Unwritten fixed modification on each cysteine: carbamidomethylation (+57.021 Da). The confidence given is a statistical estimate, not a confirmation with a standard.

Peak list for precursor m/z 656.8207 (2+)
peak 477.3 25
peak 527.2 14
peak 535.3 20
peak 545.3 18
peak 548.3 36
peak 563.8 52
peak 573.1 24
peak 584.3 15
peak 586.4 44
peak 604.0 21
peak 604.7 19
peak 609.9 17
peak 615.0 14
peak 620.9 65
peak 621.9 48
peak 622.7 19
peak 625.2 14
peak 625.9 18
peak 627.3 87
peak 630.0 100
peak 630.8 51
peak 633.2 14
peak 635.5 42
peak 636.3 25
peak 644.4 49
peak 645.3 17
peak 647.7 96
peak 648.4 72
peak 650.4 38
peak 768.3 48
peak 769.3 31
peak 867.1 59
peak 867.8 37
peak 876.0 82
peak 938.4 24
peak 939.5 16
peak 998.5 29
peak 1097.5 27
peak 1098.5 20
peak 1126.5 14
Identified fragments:
m/z 477.3: y4
m/z 548.3: y5 +A
m/z 768.3: y7 +GY
m/z 938.4: y9 +GL
m/z 535.3: y10^2 +M
m/z 1126.5: y11 +G
m/z 563.8: y11^2
m/z 545.3: b6
m/z 527.2: b6-H2O
m/z 584.3: b7-H2O
m/z 647.7: precursor-H2O^2
m/z 939.5: y9 isotope
Best candidate: SVGMGLGYATSNR
Conf.: high, 99%
PTMs: none
Chemical formula: C54H89N17O19S
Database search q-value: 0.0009
Precursor neutral mass: 1311.627 Da

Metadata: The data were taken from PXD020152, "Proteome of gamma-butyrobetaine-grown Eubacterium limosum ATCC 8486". The origin of the sample is Eubacterium limosum. Conditions of this sample: strain: ATCC 8486; genome: CP019962.1; material: cells; treatment: gamma-butyrobetaine as growth substrate; dose: 50 mM; medium: defined anaerobic low salt medium. The digestion used trypsin. Instrument = Orbitrap Fusion. The fragment scans are low resolution (about ±0.5 m/z).